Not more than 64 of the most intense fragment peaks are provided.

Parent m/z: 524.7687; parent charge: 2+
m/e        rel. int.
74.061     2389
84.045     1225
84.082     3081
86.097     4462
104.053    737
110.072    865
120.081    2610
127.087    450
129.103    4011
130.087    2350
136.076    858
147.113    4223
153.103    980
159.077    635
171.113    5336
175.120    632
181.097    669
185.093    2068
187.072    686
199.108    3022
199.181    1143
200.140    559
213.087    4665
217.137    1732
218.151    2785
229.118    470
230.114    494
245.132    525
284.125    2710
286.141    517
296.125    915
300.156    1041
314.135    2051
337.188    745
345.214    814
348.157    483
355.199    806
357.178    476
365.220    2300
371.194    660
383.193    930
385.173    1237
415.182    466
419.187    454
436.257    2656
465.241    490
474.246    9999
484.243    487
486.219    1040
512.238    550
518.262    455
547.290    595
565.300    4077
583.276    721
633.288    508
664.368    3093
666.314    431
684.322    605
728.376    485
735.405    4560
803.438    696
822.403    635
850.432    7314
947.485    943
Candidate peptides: {"TPDAVEAFAK": "confident"}
Monoisotopic mass: 1047.5237 Da
Bond coverage: 9 of 9
Protein: N5-carboxyaminoimidazole ribonucleotide mutase (purE, D8DXG5)
Neutral mass: 1047.523 Da
Residues the ladder does not order: none
Assigned peaks:
| m/z | ion |
|---|---|
| 74.061 | a1 |
| 84.045 | E-H2O immonium |
| 84.082 | K-NH3 immonium |
| 120.081 | F immonium |
| 129.103 | y1-H2O |
| 130.087 | y1-NH3 |
| 147.113 | y1 |
| 159.077 | int(DA-CO) |
| 171.113 | a2 |
| 181.097 | b2-H2O |
| 185.093 | int(PD-CO) |
| 187.072 | int(DA) |
| 199.108 | b2 |
| 200.140 | y2-H2O |
| 213.087 | int(PD) |
| 218.151 | y2 |
| 229.118 | int(VE) |
| 284.125 | int(PDA) |
| 286.141 | a3 |
| 296.125 | b3-H2O |
| 300.156 | int(AVE) |
| 314.135 | b3 |
| 348.157 | int(EAF) |
| 357.178 | a4 |
| 365.220 | y3 |
| 371.194 | int(AVEA) |
| 383.193 | int(PDAV) |
| 385.173 | b4 |
| 415.182 | int(DAVE) |
| 436.257 | y4 |
| 465.241 | y9-H2O++ |
| 474.246 | y9++ |
| 484.243 | b5 |
| 512.238 | int(PDAVE) |
| 547.290 | y5-H2O |
| 565.300 | y5 |
| 583.276 | int(PDAVEA) |
| 664.368 | y6 |
| 666.314 | b7-H2O |
| 684.322 | b7 |
| 735.405 | y7 |
| 850.432 | y8 |
| 947.485 | y9 |

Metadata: organism=Segatella baroniae B14. Protein extraction, SDS-PAGE, in-gel tryptic digest, STAGE tips; nano-LC (C18, 110 min gradient) on Q Exactive HF-X, label-free quantification with MaxQuant. The sample: strain: B14; material: cells; medium: M2-B. The digest was prepared with trypsin. The method of fragmentation was HCD.